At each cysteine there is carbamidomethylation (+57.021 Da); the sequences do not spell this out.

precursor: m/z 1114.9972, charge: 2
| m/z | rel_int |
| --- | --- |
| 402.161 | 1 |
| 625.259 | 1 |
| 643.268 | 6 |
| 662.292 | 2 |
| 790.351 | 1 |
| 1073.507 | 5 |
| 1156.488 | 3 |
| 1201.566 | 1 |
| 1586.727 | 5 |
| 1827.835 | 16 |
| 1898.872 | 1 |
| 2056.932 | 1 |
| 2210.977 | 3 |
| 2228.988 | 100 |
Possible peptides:
- GDTGAP(+15.99)GAP(+15.99)GSQGAP(+15.99)GLQGMP(+15.99)GER, outside chance, 35%
- GDTGAP(+15.99)GAP(+15.99)GSQGAP(+15.99)GLQGM(+15.99)PGER, outside chance, 5%
- other, uncertain, 60%
Peaks accounted for (top candidate): 402.161 [b5]; 625.259 [b8-H2O]; 643.268 [b8]; 662.292 [y6]; 790.351 [y7]; 1073.507 [y10]; 1156.488 [b14]; 1201.566 [y12]; 1586.727 [y16]; 1827.835 [y19]; 1898.872 [y20]; 2056.932 [y22]; 2228.988 [p]

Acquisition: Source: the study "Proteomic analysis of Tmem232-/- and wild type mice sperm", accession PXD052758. The sample was prepared from Mus musculus. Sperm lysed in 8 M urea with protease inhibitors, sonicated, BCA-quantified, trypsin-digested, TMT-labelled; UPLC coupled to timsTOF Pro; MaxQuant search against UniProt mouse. The sample: material: sperm from caudal epididymis; time: 8 weeks old; multiplexed genotypes: Tmem232 knockout and wild type. The protease here was trypsin. MS instrument: timsTOF Pro. The software merged each recognised isotope cluster into one peak at charge 1.